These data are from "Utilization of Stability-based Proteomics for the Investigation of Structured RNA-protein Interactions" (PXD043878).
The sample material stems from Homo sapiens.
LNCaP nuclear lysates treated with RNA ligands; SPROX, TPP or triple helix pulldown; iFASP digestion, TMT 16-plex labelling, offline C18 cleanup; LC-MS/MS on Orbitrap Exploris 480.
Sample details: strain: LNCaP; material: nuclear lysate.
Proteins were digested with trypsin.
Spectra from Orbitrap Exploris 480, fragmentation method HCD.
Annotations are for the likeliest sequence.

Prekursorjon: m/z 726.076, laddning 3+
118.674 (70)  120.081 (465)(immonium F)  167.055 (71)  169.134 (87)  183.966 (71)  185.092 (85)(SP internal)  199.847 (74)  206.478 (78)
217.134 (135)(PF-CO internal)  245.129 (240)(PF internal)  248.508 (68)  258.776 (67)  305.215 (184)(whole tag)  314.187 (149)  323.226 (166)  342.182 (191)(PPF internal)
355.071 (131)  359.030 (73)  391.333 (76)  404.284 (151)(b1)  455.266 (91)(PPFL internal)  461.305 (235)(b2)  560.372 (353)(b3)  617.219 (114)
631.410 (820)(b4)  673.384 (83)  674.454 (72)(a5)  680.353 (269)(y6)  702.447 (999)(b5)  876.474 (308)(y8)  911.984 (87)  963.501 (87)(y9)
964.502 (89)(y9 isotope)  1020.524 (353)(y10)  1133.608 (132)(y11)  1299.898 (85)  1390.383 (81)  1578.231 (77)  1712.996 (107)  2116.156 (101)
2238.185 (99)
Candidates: {"[TMTpro]-VGVAAPPFLGSPVPFGGFR": "very strong, 99%"}
Calculated monoisotopic mass: 2175.2165 Da
Share of listed intensity explained: 72%
Neutral mass: 2175.206 Da
Order taken from the database: P6-F8, P12-V13, P14-R19